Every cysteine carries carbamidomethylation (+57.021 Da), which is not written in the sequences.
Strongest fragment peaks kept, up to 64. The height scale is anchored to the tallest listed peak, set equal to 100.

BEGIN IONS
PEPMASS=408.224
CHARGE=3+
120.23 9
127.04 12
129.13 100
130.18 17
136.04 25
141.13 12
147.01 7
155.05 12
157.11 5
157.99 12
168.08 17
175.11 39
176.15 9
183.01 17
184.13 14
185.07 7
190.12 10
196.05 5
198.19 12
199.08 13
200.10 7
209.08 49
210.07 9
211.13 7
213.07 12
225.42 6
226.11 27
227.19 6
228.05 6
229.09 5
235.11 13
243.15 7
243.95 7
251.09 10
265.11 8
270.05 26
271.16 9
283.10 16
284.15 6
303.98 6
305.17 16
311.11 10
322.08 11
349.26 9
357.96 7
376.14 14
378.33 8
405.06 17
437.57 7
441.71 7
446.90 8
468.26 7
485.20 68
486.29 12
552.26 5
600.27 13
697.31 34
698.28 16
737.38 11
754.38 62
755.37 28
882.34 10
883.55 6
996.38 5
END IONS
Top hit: ILNKGPDYFR
Probability correct: 0.99
Monoisotopic mass: 1221.6506 Da
Intensity explained: 46%
Bond coverage: 8 of 9
Protein: Protein FAM110B (Fam110b, Q5BJX5)
Position in protein: 29-38
Neutral mass: 1221.650 Da
Assignments: y1 +R = 175.11; y2 +F = 322.08; y3 +Y = 485.20; y3++ = 243.15; y4 +D = 600.27; y5 +P = 697.31; y5++ = 349.26; y6 +G = 754.38; y7 +K = 882.34; y7++ = 441.71; y8 +N = 996.38; b2 +IL = 227.19; b4++ +NK = 235.11; y1-H2O = 157.11; y2-NH3 = 305.17; y3-NH3 = 468.26; b2-H2O = 209.08; a2 = 199.08; imm Y = 136.04; y3 13C = 486.29; y5 13C = 698.28; y6 13C = 755.37

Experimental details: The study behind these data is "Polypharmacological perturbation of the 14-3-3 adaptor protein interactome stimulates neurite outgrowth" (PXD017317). The sample is from Rattus norvegicus. Experimental condition: material: cortical neuron lysate; time: 7 days in vitro; extract: GST-14-3-3 epsilon pull-down. Cleaved with trypsin. Measurements were performed with Orbitrap Fusion as the instrument. The fragment scans are low resolution (about ±0.5 m/z).